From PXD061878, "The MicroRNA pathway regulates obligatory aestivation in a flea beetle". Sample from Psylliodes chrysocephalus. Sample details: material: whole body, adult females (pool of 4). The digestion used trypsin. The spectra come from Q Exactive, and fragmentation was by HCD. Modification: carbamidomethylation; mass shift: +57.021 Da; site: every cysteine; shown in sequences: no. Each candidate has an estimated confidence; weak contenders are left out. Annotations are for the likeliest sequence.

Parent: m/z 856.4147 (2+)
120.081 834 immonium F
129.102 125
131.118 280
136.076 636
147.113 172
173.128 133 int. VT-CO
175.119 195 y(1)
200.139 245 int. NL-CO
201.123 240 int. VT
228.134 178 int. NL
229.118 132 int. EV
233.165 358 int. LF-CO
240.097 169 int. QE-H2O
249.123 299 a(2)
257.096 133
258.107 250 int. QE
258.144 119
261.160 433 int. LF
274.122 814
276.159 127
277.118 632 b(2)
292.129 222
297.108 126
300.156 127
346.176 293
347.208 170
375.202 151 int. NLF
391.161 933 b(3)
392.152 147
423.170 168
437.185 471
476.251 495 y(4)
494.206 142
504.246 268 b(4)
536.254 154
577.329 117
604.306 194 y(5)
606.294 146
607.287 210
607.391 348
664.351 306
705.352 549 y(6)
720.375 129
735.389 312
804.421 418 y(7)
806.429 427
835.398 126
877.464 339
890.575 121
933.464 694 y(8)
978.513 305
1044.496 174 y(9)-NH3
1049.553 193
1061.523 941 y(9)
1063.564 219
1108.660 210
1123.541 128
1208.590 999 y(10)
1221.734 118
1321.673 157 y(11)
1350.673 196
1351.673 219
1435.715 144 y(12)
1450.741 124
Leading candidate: FENLFQEVTQEATR
Estimated confidence: 99%
Also possible: none in contention
Modifications: none
Intensity explained: 54%
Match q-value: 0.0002
Observed mass: 1710.815 Da